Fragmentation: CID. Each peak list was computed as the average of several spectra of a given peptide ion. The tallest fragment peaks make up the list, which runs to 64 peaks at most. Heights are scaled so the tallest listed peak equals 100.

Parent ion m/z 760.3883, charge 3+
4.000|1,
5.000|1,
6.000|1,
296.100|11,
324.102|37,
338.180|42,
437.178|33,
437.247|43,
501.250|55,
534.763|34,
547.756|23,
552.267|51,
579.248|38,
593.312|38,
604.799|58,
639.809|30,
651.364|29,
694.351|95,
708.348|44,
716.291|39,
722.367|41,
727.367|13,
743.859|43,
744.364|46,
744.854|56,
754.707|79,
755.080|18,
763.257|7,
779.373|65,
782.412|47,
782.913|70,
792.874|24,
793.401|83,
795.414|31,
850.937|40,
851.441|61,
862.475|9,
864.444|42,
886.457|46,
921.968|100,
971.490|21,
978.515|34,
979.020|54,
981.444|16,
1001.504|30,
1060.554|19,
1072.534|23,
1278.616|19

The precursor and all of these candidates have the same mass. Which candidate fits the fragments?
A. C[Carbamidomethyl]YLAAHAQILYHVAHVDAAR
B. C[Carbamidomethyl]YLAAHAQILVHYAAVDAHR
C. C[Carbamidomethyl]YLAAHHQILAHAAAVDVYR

Candidate C: C[Carbamidomethyl]YLAAHHQILAHAAAVDVYR. b and y ions matched in the spectrum: 9 for A, 9 for B and 27 for C.

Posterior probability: 99%
Assigned peaks: 338.180 (y2); 437.247 (y3); 552.267 (y4); 722.367 (y6); 793.401 (y7); 864.444 (y8); 1001.504 (y9); 501.250 (y9++); 1072.534 (y10); 593.312 (y11++); 782.412 (y14++); 850.937 (y15++); 886.457 (y16++); 978.515 (y18++); 324.102 (b2); 437.178 (b3); 579.248 (b5); 716.291 (b6); 981.444 (b8); 547.756 (b9++); 1278.616 (b11); 639.809 (b11++); 708.348 (b12++); 743.859 (b13++); 779.373 (b14++); 921.968 (b17++); 971.490 (b18++); 296.100 (a2); 754.707 (p-NH3+++); 744.364 (b13++ M+1); 744.854 (b13++ M+2); 782.913 (y14++ M+1); 851.441 (y15++ M+1); 979.020 (y18++ M+1)